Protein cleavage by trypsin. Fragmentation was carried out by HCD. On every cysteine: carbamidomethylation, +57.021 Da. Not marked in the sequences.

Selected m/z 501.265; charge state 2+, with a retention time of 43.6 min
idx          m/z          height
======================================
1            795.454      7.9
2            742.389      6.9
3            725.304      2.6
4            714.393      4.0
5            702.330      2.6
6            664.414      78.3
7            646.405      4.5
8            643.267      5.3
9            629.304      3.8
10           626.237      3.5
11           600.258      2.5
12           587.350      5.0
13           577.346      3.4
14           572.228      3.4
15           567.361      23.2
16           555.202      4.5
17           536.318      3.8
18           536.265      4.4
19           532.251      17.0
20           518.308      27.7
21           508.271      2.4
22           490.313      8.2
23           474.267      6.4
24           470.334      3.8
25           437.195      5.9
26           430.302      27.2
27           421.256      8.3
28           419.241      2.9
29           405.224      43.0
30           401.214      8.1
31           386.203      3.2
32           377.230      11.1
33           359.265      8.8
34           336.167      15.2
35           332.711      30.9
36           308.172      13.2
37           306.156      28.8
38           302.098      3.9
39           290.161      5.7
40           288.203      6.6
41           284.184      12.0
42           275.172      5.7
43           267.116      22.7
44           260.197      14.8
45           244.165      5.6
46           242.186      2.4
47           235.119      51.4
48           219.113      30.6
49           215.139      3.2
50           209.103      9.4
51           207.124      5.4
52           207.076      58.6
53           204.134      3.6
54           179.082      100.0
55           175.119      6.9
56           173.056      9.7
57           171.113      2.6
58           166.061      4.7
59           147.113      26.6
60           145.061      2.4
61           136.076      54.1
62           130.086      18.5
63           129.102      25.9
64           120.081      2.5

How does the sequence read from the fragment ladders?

The precursor's neutral mass is 1000.515 Da, given m/z 501.265 and charge 2+.

y-ion ladder, read starting at the C-terminus, from H2O plus a proton (19.018):
y1 147.113: +128.095 = K
y2 260.197: +113.084 = L/I
y3 359.265: +99.068 = V
y4 430.302: +71.037 = A
y5 567.361: +137.059 = H
y6 664.414: +97.053 = P
y7 795.454: +131.040 = M
Subtracting the last y ion from MH+: 206.07 = Y with the terminal +43.01

Stepping through the b ions from the N-terminus, beginning from a proton (1.007):
b1 207.076: +206.069 = Y with the terminal +43.01
b 572.228: +365.152 = a stretch of undetermined residues
b 643.267: +71.039 = A
From the last b ion to the whole peptide (MH+ - H2O): 340.25 = a stretch of undetermined residues

The matched peptide is [Carbamyl]-YMPHAVLK, calculated mass 1000.516 Da. Note that the steps do not separate L from I.

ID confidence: 0.99
What each peak is:
mz,ion
129.102,y1-H2O
130.086,y1-NH3
136.076,imm. Y
147.113,y1
171.113,internal-AV
179.082,a1
207.076,b1
207.124,internal-PH-CO
209.103,internal-HA
235.119,internal-PH
242.186,y2-H2O
260.197,y2
284.184,y5++
306.156,internal-PHA
308.172,internal-HAV
332.711,y6++
359.265,y3
405.224,internal-PHAV
421.256,internal-HAVL
430.302,y4
437.195,internal-MPHA
518.308,internal-PHAVL
567.361,y5
572.228,b4
643.267,b5
664.414,y6
795.454,y7